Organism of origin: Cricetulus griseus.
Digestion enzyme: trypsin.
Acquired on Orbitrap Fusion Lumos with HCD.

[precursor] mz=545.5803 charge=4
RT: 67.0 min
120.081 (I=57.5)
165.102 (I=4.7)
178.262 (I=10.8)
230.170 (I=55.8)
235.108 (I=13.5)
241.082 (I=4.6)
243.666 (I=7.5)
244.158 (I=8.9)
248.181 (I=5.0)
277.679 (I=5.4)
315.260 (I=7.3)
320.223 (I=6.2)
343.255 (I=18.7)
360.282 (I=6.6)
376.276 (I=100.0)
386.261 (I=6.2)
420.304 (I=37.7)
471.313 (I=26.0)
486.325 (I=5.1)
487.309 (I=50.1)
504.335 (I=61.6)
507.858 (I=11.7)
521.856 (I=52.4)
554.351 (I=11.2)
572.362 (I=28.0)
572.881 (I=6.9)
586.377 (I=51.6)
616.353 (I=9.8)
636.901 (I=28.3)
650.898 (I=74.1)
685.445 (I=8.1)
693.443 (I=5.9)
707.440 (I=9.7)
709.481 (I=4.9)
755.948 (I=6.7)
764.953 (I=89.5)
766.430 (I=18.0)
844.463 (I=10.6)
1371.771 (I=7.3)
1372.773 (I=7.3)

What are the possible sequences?
[+229.1629]-LQTLK[+229.1629]EELDFQK[+229.1629]
Est. probability: 99%

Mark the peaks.
imm. F 120.08 | cleaved tag 230.17 | y2-NH3 2+ 244.16 | a1 315.26 | b1 343.26 | y1 376.28 | b2 471.31 | y2-H2O 486.33 | y2-NH3 487.31 | y2 504.34 | b5 2+ 521.86 | b3-H2O 554.35 | b3 572.36 | b6 2+ 586.38 | int(K[+229.1629]EE) 616.35 | b7 2+ 650.90 | b4 685.45 | b8 2+ 707.44 | b9-H2O 2+ 755.95 | b9 2+ 764.95 | y4 766.43